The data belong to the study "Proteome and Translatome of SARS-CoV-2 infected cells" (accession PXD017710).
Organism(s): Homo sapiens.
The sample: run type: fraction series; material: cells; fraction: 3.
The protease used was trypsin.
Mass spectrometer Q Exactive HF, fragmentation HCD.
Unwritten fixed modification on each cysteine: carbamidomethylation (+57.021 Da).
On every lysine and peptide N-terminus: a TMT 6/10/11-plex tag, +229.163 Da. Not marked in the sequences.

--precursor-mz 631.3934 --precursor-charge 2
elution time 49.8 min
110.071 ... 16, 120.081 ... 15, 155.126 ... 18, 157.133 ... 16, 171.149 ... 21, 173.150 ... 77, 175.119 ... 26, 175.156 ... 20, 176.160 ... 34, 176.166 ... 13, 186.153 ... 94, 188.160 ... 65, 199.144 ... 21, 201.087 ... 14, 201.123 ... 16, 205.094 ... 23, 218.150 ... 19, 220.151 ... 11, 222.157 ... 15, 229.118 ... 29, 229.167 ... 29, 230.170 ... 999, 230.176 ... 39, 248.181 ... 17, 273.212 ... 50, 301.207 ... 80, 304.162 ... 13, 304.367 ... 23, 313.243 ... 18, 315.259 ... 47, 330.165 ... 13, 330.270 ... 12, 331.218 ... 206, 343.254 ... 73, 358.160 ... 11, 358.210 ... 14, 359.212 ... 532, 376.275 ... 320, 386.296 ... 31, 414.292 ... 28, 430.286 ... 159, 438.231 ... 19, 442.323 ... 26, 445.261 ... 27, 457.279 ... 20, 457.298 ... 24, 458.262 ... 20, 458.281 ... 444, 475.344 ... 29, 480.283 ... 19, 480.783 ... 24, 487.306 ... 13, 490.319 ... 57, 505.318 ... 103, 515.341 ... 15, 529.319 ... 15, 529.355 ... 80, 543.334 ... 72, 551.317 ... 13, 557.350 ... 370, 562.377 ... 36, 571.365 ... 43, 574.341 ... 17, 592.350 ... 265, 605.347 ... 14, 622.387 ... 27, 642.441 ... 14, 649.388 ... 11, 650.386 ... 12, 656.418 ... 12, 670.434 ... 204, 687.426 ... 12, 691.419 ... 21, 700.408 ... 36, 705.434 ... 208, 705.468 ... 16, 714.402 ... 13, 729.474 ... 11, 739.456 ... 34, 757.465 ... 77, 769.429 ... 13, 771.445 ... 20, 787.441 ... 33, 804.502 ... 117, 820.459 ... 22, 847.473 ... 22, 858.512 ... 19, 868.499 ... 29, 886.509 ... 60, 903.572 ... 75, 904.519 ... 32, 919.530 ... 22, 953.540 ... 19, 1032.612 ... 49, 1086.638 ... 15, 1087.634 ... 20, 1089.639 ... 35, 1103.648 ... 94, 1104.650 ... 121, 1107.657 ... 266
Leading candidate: LVEESVK (high, 90%)
Modifications: only the fixed ones
Molecular formula: C51[13C]8H102N10[15N]2O17
Precursor mass error: +2.2 ppm
Bonds covered: 6 of 6
From protein: Kinesin-like protein KIF11 (KIF11, P52732)
Position in protein: 793-799
Taxon: Homo sapiens
Neutral mass: 1260.772 Da
Residues the ladder does not order: none
Peak assignments: {"230.170": "whole tag", "315.259": "a1", "343.254": "b1", "376.275": "y1", "442.323": "b2", "475.344": "y2", "562.377": "y3", "571.365": "b3", "622.387": "parent-H2O^2", "691.419": "y4", "700.408": "b4", "769.429": "b5-H2O", "787.441": "b5", "820.459": "y5", "858.512": "a6", "868.499": "b6-H2O", "886.509": "b6", "919.530": "y6"}
Probable second peptide in the scan: EVVLSEK, charge 2, m/z 631.39; its peaks: b2 458.281, y2 505.318, b3 557.350, y3 592.350, b4 670.434, y4 705.434, b5 757.465, y5 804.502, y6 903.572